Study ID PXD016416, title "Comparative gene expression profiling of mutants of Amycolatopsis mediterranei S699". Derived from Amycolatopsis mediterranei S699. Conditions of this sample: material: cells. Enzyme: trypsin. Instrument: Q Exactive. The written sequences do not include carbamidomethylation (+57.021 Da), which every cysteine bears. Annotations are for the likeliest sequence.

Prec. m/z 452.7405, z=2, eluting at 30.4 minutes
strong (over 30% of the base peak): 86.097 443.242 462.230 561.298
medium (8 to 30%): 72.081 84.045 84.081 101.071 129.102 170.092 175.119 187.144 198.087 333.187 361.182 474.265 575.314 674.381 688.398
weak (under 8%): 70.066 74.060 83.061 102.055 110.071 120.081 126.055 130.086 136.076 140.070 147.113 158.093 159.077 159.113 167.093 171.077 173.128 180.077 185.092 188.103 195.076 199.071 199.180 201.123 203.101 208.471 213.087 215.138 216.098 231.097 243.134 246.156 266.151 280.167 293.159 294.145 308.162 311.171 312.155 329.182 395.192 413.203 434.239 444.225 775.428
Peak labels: 175.12 -> y1 +R; 361.18 -> y3 +GE; 474.27 -> y4 +L; 561.30 -> y5 +S; 674.38 -> y6 +I; 775.43 -> y7 +T; 231.10 -> b2 +ET; 158.09 -> y1-NH3; 329.18 -> y6-NH3 2+; 213.09 -> b2-H2O; 413.20 -> b4-H2O; 102.06 -> a1; 203.10 -> a2; 444.23 -> precursor-NH3 2+; 74.06 -> imm(T); 84.05 -> imm(E-H2O); 86.10 -> imm(L/I)
Top hit: ETISLGER
Certainty: 0.99
Other possibilities: none
Formula: C37H65N11O15; Monoisotopic mass: 903.4662 Da; Backbone bonds with an ion: 6 of 7; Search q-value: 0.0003; Source protein: 2,3,4,5-tetrahydropyridine-2,6-dicarboxylate N-succinyltransferase (dapD, A0A9R0NS25); Residues: 240-247; Observed mass: 903.466 Da
Likely co-fragmented peptide: QSLLESAR/2 at m/z 452.25, with 216.10 -> b2; 246.16 -> y2; 333.19 -> y3; 462.23 -> y4; 575.31 -> y5; 688.40 -> y6